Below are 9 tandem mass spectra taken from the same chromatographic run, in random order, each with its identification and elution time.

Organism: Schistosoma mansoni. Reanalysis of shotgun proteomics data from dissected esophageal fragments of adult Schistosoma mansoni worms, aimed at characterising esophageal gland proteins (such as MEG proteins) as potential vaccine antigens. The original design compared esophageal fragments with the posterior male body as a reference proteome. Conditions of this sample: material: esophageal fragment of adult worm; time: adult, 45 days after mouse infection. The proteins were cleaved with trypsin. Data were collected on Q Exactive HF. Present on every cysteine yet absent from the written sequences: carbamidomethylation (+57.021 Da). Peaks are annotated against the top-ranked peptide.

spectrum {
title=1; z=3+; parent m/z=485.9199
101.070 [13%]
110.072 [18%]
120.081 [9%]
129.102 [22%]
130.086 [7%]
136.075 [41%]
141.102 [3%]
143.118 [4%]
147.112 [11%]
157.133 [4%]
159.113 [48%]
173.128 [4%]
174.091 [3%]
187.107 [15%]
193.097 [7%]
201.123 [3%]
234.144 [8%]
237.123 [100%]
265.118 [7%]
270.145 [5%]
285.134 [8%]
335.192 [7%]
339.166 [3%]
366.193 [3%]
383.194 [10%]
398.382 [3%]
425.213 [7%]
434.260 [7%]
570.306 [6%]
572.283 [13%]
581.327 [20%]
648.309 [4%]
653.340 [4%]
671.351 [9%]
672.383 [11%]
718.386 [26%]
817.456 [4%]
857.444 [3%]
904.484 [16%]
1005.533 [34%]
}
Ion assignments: y1 +K = 147.112, y2 +S = 234.144, y3 +T = 335.192, y4 +V = 434.260, y5 +F = 581.327, y6 +H = 718.386, y7 +V = 817.456, y8 +S = 904.484, y9 +T = 1005.533, b2 +TY = 265.118, y1-H2O = 129.102, y1-NH3 = 130.086, a2 = 237.123, int. SV-CO = 159.113, int. VT-CO = 173.128, int. SV = 187.107, int. VT = 201.123, int. HF = 285.134, int. TSVH = 425.213, imm H = 110.072, imm F = 120.081, imm Y = 136.075
Leading candidate: TYSVTSVHFVTSK
Confidence: firm
Eluted at 41.2 min

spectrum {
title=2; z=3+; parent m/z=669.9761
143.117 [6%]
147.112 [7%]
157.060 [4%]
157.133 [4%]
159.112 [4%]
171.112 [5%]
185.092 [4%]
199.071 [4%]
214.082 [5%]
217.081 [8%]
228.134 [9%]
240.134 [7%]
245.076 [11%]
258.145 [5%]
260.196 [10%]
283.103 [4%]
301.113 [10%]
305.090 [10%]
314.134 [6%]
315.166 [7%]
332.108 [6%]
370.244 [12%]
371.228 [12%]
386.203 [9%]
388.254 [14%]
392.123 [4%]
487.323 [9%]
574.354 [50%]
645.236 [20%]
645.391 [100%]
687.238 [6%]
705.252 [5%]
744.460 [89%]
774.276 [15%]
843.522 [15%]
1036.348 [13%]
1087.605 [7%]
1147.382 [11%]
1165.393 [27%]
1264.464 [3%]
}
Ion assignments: y1 +K = 147.112, y2 +L = 260.196, y3 +Q = 388.254, y4 +V = 487.323, y5 +S = 574.354, y6 +A = 645.391, y7 +V = 744.460, y8 +V = 843.522, y10 +DE = 1087.605, b3 +SGC = 305.090, b4 +S = 392.123, b7 +PSE = 705.252, b10 +SED = 1036.348, b11 +E = 1165.393, b12 +V = 1264.464, y3-H2O = 370.244, y3-NH3 = 371.228, b7-H2O = 687.238, b8-H2O = 774.276, b11-H2O = 1147.382, int. VA-CO = 143.117, int. VA = 171.112, int. SP = 185.092, int. SE-H2O = 199.071, int. SE = 217.081, int. VQ = 228.134, int. VAS-H2O = 240.134, int. ED = 245.076, int. VAS = 258.145, int. PSE = 314.134, int. SVQ = 315.166, int. SED = 332.108, int. ASVQ = 386.203, int. PSESED = 645.236
Leading candidate: SGCSPSESEDEVVASVQLK
Confidence: firm
Eluted at 50.2 min

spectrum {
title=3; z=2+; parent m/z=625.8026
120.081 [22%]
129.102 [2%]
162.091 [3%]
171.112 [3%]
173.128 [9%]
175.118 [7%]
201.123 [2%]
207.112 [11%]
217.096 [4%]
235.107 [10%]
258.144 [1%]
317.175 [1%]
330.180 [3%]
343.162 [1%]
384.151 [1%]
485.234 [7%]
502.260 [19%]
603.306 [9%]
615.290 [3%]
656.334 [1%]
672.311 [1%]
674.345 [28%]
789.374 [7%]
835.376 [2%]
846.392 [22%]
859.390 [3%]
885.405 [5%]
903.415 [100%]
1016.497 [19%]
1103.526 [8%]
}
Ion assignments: y1 +R = 175.118, y4 +PTE = 502.260, y5 +T = 603.306, y6 +A = 674.345, y7 +D = 789.374, y9 +GG = 903.415, y10 +I = 1016.497, y11 +S = 1103.526, b2 +FS = 235.107, b9 = 846.392, y4-NH3 = 485.234, y6-H2O = 656.334, y9-H2O = 885.405, b2-H2O = 217.096, b3-H2O = 330.180, a2 = 207.112, int. IG = 171.112, int. SI-CO = 173.128, int. SI = 201.123, int. SIG = 258.144, int. IGGD = 343.162, imm F = 120.081
Leading candidate: FSIGGDATPTER
Confidence: firm
Eluted at 40.0 min

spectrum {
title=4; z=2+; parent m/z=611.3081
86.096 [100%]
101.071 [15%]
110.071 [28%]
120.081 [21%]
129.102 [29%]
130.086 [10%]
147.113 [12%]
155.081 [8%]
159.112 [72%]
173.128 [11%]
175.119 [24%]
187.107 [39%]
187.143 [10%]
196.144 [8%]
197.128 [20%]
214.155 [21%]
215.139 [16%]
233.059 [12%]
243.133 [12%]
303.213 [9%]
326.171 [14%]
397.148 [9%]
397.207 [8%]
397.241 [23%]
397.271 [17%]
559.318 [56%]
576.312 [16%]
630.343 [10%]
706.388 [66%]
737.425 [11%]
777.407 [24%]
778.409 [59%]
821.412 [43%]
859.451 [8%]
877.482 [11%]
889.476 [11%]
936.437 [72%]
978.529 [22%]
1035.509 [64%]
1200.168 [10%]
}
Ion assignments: y1 +R = 175.119, y5 = 559.318, y6 +F = 706.388, y7 +D = 821.412, y8 +D = 936.437, y9 +V = 1035.509, b2 +SV = 187.107, a2 = 159.112, imm L/I = 86.096, imm F = 120.081
Leading candidate: SVVDDFPSLSR
Confidence: firm
Eluted at 55.5 min

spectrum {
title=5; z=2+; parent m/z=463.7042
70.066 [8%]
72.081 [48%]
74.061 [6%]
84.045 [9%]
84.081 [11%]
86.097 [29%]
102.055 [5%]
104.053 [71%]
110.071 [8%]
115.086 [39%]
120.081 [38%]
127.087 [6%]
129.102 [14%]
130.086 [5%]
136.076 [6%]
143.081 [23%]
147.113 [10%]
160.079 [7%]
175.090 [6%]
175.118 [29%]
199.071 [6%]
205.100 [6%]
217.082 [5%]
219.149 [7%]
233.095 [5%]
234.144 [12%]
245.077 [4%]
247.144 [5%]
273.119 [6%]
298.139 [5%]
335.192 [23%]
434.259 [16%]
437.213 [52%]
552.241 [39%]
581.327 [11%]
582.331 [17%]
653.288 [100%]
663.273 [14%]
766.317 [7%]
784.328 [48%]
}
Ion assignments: y1 +R = 175.118, y3 +FD = 437.213, y4 +D = 552.241, y5 +T = 653.288, y6 +M = 784.328, b2 +AA = 143.081, y2-NH3 = 273.119, y6-H2O = 766.317, a2 = 115.086, int. TD-H2O = 199.071, int. MT-CO = 205.100, int. TD = 217.082, int. MT = 233.095, imm T = 74.061, imm M = 104.053, imm F = 120.081
Leading candidate: AAMTDFDR
Confidence: firm
Eluted at 33.4 min

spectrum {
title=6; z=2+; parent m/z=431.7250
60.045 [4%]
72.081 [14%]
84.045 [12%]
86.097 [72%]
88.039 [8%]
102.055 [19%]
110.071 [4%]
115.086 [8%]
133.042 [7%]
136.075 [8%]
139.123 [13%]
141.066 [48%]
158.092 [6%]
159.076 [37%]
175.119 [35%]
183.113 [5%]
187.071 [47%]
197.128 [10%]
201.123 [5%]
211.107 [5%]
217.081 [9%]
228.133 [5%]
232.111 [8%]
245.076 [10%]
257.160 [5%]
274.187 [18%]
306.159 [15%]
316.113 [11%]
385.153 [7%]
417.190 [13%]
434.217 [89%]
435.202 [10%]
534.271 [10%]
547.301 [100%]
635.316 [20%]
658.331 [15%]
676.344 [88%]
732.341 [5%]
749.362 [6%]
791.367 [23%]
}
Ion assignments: y1 +R = 175.119, y2 +M = 306.159, y3 +E = 435.202, y4 +V = 534.271, y5 +T = 635.316, y6 +N = 749.362, b2 +LN = 228.133, y1-NH3 = 158.092, y3-H2O = 417.190, y6-NH3 = 732.341, b2-NH3 = 211.107, imm V = 72.081, imm E-H2O = 84.045, imm L/I = 86.097, imm E = 102.055
Leading candidate: LNTVEMR
Confidence: firm
Looks chimeric with: ADELCVR, charge 2, m/z 431.71; its peaks: b2 = 187.071, y2 = 274.187, b3 = 316.113, y3 = 434.217, y4 = 547.301, y5 = 676.344, y6 = 791.367
Eluted at 28.1 min

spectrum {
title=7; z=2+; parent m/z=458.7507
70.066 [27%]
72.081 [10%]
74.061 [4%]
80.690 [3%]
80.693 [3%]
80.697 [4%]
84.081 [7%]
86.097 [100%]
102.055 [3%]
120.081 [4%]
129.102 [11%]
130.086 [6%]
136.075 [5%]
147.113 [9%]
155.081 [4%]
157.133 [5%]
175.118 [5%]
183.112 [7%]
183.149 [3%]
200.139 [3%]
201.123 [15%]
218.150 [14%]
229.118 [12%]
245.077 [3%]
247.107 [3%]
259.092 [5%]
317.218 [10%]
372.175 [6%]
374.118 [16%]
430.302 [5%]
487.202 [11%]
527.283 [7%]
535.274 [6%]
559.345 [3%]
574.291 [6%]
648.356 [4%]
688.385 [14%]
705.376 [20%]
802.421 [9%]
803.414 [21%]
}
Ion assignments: y1 +K = 147.113, y2 +A = 218.150, y3 +V = 317.218, y4 +I = 430.302, y5 +E = 559.345, y6 +E = 688.385, y7 +D = 803.414, b2 +LD = 229.118, b4 +EE = 487.202, y1-H2O = 129.102, y1-NH3 = 130.086, y2-H2O = 200.139, a2 = 201.123, int. DE = 245.077, int. EE = 259.092, int. EEI = 372.175, int. DEE = 374.118, imm V = 72.081, imm K-NH3 = 84.081, imm L/I = 86.097, imm E = 102.055
Leading candidate: LDEEIVAK
Confidence: firm
Eluted at 32.8 min

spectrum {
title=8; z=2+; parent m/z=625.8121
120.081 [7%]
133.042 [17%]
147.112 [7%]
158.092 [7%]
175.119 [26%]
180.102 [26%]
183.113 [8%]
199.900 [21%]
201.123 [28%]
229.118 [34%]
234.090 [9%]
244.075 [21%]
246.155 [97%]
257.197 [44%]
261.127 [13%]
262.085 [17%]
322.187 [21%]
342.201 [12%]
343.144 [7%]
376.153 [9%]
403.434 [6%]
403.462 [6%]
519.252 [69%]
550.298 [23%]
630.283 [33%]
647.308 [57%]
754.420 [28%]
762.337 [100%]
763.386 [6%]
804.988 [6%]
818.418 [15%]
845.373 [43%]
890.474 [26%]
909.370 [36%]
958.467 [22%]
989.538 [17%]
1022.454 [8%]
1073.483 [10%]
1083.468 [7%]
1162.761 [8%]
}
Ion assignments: y1 +R = 175.119, y2 +F = 322.187, y4 +VE = 550.298, y7 +KPD = 890.474, y8 +V = 989.538, b2 +CT = 262.085, y1-NH3 = 158.092, y5-H2O = 647.308, b2-H2O = 244.075, b3-H2O = 343.144, a1 = 133.042, a2 = 234.090, imm F = 120.081
Leading candidate: CTVKPDVEFR
Confidence: firm
Looks chimeric with: LDLM[+15.9949]DQGTDAR, charge 2, m/z 625.79; its peaks: b2 = 229.118, y2 = 246.155, b3 = 342.201, y5 = 519.252, y7 = 762.337, y8 = 909.370, y9 = 1022.454
Eluted at 33.2 min

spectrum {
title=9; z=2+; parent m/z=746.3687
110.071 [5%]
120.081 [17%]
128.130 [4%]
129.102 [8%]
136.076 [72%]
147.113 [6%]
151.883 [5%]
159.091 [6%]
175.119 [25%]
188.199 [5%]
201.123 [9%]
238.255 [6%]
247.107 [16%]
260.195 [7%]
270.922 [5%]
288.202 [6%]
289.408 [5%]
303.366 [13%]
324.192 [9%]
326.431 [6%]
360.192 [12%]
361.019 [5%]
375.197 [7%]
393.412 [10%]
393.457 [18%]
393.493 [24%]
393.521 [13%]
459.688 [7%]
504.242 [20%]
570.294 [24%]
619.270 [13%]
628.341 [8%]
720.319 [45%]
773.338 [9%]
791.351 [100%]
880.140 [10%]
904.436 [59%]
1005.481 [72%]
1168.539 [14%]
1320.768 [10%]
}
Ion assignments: y1 +R = 175.119, y3 +AE = 375.197, y4 +E = 504.242, y5 +D = 619.270, y6 +T = 720.319, y7 +A = 791.351, y8 +L = 904.436, y9 +T = 1005.481, y10 +Y = 1168.539, b3 +[-17.0265]-QVL = 324.192, y7-H2O = 773.338, b5-H2O = 570.294, imm Y = 136.076
Leading candidate: [-17.0265]-QVLYTLATDEAER
Confidence: firm
Eluted at 72.1 min